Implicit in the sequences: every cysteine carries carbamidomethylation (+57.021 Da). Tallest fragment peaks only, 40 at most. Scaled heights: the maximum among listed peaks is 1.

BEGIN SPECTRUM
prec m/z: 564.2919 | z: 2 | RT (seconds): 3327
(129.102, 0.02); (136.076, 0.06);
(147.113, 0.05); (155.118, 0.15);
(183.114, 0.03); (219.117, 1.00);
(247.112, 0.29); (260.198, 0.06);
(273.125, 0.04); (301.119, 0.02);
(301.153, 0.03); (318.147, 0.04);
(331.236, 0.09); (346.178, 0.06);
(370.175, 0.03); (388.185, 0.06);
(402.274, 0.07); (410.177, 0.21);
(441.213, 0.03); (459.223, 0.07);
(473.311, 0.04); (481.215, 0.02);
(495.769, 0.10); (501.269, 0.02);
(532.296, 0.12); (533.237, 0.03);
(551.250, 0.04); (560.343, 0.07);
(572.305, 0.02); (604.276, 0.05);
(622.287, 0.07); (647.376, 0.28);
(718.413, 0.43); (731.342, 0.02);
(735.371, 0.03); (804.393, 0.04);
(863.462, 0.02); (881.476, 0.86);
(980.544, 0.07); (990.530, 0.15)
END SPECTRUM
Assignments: 129.102 (y1-H2O); 136.076 (immonium Y); 147.113 (y1); 183.114 (b2-CH4SO); 219.117 (a2); 247.112 (b2); 260.198 (y2); 301.153 (int SAAA); 331.236 (y3); 346.178 (b3-CH4SO); 402.274 (y4); 410.177 (b3); 473.311 (y5); 481.215 (b4); 532.296 (precursor-CH4SO++); 560.343 (y6); 647.376 (y7); 718.413 (y8); 804.393 (b9-CH4SO); 863.462 (y9-H2O); 881.476 (y9); 980.544 (y10)
Proposed sequence: M(+15.99)VYASSAAAIK (99%)
PTMs: oxidation on M1; Molecular formula: C49H82N12O16S; Monoisotopic mass: 1126.5692 Da; Matched intensity: 80%; Bonds covered: 10 of 10; From protein: Actin-depolymerizing factor 1, isoforms a/b (F53E2.2, Q07750); Taxon: Caenorhabditis elegans; Residues the ladder does not order: none

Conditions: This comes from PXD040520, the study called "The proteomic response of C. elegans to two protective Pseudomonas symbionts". Sample: Caenorhabditis elegans. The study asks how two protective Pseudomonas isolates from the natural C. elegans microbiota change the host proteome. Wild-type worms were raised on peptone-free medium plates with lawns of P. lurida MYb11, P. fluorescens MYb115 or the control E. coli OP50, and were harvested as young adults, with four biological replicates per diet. Recorded for this sample: material: whole body; genotype: wild type; treatment: Pseudomonas lurida MYb11; time: 12 h post L4 (young adult); medium: peptone-free medium plates. Proteins were proteolysed with trypsin. Acquisition: HCD on Orbitrap Fusion Lumos.